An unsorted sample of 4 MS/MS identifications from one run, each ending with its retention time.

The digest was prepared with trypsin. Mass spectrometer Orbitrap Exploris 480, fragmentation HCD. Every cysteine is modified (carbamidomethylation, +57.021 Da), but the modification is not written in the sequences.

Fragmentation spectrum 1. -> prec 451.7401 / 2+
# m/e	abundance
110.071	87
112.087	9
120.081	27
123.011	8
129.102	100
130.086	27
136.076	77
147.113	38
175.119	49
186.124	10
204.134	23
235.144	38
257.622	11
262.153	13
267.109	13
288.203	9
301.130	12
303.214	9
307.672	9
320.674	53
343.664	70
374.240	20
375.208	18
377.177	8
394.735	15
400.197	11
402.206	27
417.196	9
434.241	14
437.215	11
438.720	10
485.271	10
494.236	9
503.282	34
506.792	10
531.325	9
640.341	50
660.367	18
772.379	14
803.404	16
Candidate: VYHEGLGK, secure, 99%
Identified fragments: 110.07 imm. H, 129.10 y(1)-H2O, 130.09 y(1)-NH3, 136.08 imm. Y, 147.11 y(1), 186.12 y(2)-H2O, 204.13 y(2), 235.14 a(2), 267.11 internal-HE, 301.13 internal-YH, 320.67 y(6)²⁺, 374.24 y(4), 400.20 b(3), 402.21 y(7)²⁺, 437.22 internal-HEGL, 485.27 y(5)-H2O, 503.28 y(5), 640.34 y(6), 803.40 y(7)
Retention time: 35.9 min

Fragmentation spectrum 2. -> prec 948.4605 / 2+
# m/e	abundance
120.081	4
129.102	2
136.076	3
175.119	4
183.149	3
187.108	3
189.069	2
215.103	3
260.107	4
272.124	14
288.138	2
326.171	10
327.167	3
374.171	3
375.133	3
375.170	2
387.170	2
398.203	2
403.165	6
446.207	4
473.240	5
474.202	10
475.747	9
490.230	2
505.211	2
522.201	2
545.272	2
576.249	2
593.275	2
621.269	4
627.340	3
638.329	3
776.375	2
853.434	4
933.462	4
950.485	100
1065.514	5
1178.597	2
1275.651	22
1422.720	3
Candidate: DVGMAFPLDPPELMAHR, secure, 99%
Identified fragments: 120.08 imm. F, 175.12 y(1), 187.11 a(2), 189.07 internal-GM, 215.10 b(2), 260.11 internal-GMA, 272.12 b(3), 288.14 internal-VGM, 326.17 internal-PLD, 374.17 internal-ELM, 375.17 a(4), 403.17 b(4), 446.21 a(5), 473.24 internal-FPLD, 474.20 b(5), 475.75 y(8)²⁺, 593.28 a(6), 621.27 b(6), 627.34 y(5), 638.33 y(11)²⁺, 853.43 y(7), 933.46 y(8)-NH3, 950.49 y(8), 1065.51 y(9), 1178.60 y(10), 1275.65 y(11), 1422.72 y(12)
Retention time: 71.3 min

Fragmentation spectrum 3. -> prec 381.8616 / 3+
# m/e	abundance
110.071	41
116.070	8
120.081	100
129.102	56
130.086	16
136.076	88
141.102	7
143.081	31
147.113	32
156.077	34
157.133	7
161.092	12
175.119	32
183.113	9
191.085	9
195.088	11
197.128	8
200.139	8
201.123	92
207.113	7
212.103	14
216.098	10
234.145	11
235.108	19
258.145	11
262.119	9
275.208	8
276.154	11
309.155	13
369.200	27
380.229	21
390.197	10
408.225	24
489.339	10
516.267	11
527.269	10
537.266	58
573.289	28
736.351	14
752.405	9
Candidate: PPNVYGFGHR, secure, 99%
Identified fragments: 110.07 imm. H, 120.08 imm. F, 136.08 imm. Y, 175.12 y(1), 195.09 internal-GH, 212.10 internal-PN, 262.12 internal-GFG, 309.16 b(3), 369.20 y(3), 380.23 a(4), 408.23 b(4), 516.27 y(4), 573.29 y(5), 736.35 y(6)
Retention time: 47.3 min

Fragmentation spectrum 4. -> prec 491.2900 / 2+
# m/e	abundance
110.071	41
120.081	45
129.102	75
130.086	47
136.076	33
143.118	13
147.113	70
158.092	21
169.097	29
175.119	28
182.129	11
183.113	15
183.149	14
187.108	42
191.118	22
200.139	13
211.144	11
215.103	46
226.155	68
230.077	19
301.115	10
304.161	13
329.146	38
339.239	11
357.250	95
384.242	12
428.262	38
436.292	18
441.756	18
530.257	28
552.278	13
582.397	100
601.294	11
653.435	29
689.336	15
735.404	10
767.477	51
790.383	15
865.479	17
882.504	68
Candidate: VDNAPKPIK, secure, 99%
Identified fragments: 129.10 y(1)-H2O, 130.09 y(1)-NH3, 147.11 y(1), 169.10 internal-AP, 183.15 internal-PI-CO, 187.11 a(2), 211.14 internal-PI, 215.10 b(2), 226.16 internal-PK, 230.08 internal-DN, 301.12 internal-DNA, 304.16 b(6)-H2O²⁺, 329.15 b(3), 339.24 y(3)-H2O, 357.25 y(3), 384.24 y(7)²⁺, 436.29 internal-PKPI, 441.76 y(8)²⁺, 582.40 y(5), 653.44 y(6), 767.48 y(7), 865.48 y(8)-NH3, 882.50 y(8)
Retention time: 44.9 min